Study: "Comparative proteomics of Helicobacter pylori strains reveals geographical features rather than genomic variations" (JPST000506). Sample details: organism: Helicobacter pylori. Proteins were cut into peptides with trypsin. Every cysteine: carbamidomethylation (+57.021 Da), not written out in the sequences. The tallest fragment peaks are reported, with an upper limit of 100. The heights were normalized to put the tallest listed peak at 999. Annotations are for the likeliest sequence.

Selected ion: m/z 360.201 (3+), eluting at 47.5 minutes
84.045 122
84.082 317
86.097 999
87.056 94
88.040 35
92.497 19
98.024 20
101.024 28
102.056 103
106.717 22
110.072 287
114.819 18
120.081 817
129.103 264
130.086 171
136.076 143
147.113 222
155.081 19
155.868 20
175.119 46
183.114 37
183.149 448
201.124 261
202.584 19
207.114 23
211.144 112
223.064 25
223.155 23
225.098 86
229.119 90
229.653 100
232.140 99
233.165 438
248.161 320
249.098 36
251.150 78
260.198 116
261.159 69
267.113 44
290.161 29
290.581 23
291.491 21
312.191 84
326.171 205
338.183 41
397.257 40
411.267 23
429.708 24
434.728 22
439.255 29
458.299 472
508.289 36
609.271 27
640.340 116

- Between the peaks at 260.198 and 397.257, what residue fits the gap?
  The step is 137.059; histidine (H) has residue mass 137.059 and matches it.

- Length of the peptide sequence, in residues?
  9 amino acid residues.

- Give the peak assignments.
  y1 +K = 147.113 | y2 +L = 260.198 | y3 +H = 397.257 | y5 +NE = 640.340 | y7++ +DL = 434.728 | b2 +PI = 211.144 | b3 +D = 326.171 | b4 +L = 439.255 | y1-H2O = 129.103 | y1-NH3 = 130.086 | y4-H2O = 508.289 | a2 = 183.149 | E-H2O immonium = 84.045 | K-NH3 immonium = 84.082 | L/I immonium = 86.097 | N immonium = 87.056 | D immonium = 88.040 | E immonium = 102.056 | H immonium = 110.072

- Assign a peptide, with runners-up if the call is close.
  * PIDLNEHLK (confidence 99%)

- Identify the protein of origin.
  Membrane protein (AA977_01230, A0A1A9HD19, Helicobacter pylori), residues 2 to 10 (shared; other genes: 14).

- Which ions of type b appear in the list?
  b2, b3 and b4.